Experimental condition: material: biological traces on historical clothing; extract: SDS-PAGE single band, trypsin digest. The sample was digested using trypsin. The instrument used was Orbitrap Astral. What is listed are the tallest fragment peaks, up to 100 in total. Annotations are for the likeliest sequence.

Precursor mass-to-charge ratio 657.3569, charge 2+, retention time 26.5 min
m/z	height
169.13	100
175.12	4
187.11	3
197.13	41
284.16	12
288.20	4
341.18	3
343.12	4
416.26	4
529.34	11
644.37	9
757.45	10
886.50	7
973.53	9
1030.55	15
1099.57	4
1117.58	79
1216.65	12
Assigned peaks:
175.12 y1
288.20 y2
416.26 y3
529.34 y4
644.37 y5
757.45 y6
886.50 y7
973.53 y8
1030.55 y9
1117.58 y10
1216.65 y11
197.13 b2
284.16 b3
341.18 b4
1099.57 y10-18
169.13 a2
187.11 int VS
Likeliest peptide: PVSGSEIDLQLR [confident, 99%]
Modifications: none
Precursor mass error: +0.4 ppm
Cleavages seen: 11 of 11
Observed mass: 1312.699 Da
Specificity: one end was not made by the enzyme